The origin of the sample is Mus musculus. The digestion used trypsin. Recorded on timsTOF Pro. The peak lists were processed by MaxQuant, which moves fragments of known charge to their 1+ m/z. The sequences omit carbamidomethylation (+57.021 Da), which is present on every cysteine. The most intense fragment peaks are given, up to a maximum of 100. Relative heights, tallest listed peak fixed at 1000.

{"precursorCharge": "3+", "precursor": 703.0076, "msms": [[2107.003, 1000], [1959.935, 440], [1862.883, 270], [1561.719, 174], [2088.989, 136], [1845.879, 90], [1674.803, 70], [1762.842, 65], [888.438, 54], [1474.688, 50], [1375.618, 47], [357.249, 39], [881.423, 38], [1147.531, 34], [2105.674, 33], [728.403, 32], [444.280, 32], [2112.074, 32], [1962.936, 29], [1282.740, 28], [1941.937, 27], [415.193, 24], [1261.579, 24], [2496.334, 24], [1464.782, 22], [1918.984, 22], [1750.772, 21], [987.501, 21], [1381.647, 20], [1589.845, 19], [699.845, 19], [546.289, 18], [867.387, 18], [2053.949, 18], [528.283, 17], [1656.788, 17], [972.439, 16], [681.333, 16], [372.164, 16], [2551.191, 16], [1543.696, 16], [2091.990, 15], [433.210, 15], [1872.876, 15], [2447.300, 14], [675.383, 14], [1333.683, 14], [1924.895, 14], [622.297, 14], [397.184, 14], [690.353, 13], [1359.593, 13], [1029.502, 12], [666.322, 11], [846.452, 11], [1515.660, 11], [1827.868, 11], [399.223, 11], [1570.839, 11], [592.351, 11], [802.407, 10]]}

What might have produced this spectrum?
1. FPTSISVNNCVCHFSPLK | high, 99%

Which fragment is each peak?
* 357.249 = y3
* 372.164 = internal-HFS
* 399.223 = internal-PTSI
* 415.193 = b4-H2O
* 433.210 = b4
* 444.280 = y4
* 528.283 = b5-H2O
* 546.289 = b5
* 728.403 = y6
* 881.423 = y15(2+)
* 888.438 = y7
* 972.439 = b17-NH3(2+)
* 987.501 = y8
* 1147.531 = y9
* 1261.579 = y10
* 1375.618 = y11
* 1474.688 = y12
* 1543.696 = y13-H2O
* 1561.719 = y13
* 1656.788 = y14-H2O
* 1674.803 = y14
* 1750.772 = b15
* 1862.883 = y16
* 1941.937 = y17-H2O
* 1959.935 = y17
* 2107.003 = p

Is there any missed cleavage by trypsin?
No, none.